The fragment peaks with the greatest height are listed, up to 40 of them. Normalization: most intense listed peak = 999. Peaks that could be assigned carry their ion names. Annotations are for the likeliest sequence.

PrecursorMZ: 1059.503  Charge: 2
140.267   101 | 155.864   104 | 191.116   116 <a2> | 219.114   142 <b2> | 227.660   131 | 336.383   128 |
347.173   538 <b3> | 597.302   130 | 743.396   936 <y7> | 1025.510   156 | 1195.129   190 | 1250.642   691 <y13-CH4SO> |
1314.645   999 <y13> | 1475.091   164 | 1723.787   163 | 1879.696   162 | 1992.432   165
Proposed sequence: FAQFFYPQM(+15.99)AGAPADEALK 0.60; or anything else 0.40

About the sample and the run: The study's record names Spodoptera frugiperda and Trichoplusia ni. Sample conditions: strain: High Five; material: cells; extract: tryptic peptides, high pH reversed-phase prefractionated; method: MaxQuant Andromeda peak list, HCD FTMS. The proteins underwent trypsin digestion. The software merged each recognised isotope cluster into one peak at charge 1.